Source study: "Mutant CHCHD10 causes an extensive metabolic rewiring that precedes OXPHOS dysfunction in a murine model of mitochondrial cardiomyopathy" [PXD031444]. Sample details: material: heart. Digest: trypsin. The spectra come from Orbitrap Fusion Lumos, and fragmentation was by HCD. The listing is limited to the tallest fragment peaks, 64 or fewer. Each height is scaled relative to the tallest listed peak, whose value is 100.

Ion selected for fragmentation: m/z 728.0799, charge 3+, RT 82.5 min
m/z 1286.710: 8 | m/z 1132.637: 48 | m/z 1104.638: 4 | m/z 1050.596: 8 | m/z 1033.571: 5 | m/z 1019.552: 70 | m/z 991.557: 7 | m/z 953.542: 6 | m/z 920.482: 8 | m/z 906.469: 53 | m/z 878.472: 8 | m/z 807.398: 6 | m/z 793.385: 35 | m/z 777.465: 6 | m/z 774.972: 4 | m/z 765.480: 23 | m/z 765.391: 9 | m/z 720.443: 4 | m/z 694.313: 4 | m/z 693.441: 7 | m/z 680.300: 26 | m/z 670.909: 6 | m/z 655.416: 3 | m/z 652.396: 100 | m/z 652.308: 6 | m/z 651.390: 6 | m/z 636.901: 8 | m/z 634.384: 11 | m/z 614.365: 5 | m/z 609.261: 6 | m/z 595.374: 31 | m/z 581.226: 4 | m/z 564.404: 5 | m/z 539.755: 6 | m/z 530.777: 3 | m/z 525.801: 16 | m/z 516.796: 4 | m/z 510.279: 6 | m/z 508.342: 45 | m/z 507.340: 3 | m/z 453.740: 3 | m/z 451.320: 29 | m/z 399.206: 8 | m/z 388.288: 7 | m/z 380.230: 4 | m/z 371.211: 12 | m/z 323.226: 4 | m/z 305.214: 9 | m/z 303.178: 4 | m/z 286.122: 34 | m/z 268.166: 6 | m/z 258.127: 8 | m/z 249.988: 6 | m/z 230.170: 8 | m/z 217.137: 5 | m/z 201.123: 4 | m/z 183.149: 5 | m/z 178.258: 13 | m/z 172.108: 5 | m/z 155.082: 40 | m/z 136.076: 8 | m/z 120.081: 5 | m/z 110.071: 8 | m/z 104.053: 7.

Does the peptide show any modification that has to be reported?
Yes, record a TMTpro tag on K19.

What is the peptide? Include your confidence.
VGEGEHAILLLPGMLGSGK(tmtpro) [confident, 99%]

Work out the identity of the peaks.
652.396  y(4)+
1019.552  b(10)+
906.469  b(9)+
1132.637  b(11)+
508.342  y(2)+
155.082  internal-PG
793.385  b(8)+
286.122  internal-PGM
595.374  y(3)+
451.320  y(1)+
680.300  b(7)+
765.480  y(5)+
525.801  y(8)++
634.384  y(4)-H2O+
765.391  a(8)+
305.214  tag ion
110.071  H immonium
1286.710  b(13)+
878.472  a(9)+
1050.596  y(8)+
399.206  internal-LPGM
104.053  M immonium
991.557  a(10)+
510.279  b(10)++
609.261  b(6)+
953.542  y(7)+
268.166  internal-LPG
652.308  a(7)+
1033.571  y(8)-NH3+
516.796  y(8)-H2O++
1104.638  a(11)+
453.740  b(9)++

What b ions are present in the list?
b6, b7, b8, b9, b10, b11 and b13.

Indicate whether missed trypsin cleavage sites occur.
Missed sites: 0.

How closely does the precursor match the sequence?
The theoretical value, m/z 728.0790, yields a relative error of +1.2 ppm.